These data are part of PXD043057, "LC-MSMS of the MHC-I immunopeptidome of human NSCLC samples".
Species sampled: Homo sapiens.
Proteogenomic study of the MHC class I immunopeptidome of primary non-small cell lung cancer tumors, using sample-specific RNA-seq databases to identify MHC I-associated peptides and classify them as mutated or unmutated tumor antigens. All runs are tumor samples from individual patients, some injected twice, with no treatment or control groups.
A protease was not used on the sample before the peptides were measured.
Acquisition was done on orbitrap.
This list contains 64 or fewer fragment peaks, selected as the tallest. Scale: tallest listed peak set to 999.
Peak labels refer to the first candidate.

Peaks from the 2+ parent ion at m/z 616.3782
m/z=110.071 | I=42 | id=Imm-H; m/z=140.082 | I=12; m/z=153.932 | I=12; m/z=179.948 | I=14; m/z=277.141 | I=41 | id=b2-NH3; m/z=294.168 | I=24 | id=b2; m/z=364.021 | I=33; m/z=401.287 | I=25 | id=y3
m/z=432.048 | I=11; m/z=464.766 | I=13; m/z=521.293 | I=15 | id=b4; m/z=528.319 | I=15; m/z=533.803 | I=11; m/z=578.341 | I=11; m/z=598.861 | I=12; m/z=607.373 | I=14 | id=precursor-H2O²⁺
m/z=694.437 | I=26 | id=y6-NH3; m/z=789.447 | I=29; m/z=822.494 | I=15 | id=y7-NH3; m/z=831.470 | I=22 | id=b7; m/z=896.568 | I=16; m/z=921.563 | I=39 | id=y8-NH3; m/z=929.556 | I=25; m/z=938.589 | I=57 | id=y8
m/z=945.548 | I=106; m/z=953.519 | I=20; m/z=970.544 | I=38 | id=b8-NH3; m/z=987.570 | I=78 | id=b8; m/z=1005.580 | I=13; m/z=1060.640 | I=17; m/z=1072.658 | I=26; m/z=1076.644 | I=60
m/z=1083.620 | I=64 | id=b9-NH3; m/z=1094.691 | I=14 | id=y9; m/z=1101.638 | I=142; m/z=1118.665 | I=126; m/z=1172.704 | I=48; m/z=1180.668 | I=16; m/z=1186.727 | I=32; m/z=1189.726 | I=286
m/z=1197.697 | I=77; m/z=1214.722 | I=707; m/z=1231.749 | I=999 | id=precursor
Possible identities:
1. HRVQPGRRIL | almost certain
Modified residues: none
Chemical formula: C53H94N22O12
Theoretical neutral mass: 1230.7422 Da
Source protein: Napsin-A (NAPSA, O96009)
Taxon: Homo sapiens
Measured neutral mass: 1230.742 Da
Residues the ladder does not order: V3-Q4, P5-R7